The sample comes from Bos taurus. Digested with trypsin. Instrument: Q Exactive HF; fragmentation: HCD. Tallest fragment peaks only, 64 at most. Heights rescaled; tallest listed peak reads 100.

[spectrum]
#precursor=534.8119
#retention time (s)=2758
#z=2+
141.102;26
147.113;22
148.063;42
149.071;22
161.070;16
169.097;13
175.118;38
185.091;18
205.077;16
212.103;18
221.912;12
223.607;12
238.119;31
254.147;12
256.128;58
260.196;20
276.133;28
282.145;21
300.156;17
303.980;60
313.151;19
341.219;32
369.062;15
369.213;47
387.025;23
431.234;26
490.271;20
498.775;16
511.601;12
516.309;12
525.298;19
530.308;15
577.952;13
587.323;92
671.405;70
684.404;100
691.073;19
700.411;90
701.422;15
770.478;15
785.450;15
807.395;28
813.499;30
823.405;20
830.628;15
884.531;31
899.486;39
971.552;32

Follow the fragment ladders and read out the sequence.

The precursor m/z of 534.8119 at charge 2+ translates to a neutral mass of 1067.609 Da.

For the y series, read from the C-terminus and start from water plus a proton (19.018):
y1 175.118: +156.100 = R
y 431.234: +256.116 = a gap consistent with Q + Q
y 530.308: +99.074 = V
y 587.323: +57.015 = G
y 700.411: +113.088 = L/I
y 813.499: +113.088 = L/I
y 884.531: +71.032 = A
y 971.552: +87.021 = S
Subtract the last y ion from the whole peptide (MH+): 97.06 = P

Stepping through the b ions from the N-terminus, beginning from a proton (1.007):
b2 185.091: +184.084 = a gap consistent with P + S
b3 256.128: +71.037 = A
b4 369.213: +113.085 = L/I

So far the sequence reads PSALLGV<256.116>R, with masses in place of the unread parts. Mass does not tell L from I, so L stands for either.

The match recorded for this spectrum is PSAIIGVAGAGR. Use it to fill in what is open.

256.116: AGAG, 256.117 by calculation
The whole peptide comes to 1067.609 Da, against 1067.609 measured.

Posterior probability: 99%
Marked peaks:
175.118 y1
185.091 b2
238.119 b3-H2O
256.128 b3
341.219 a4
369.213 b4
431.234 y5
530.308 y6
587.323 y7
700.411 y8
813.499 y9
884.531 y10
971.552 y11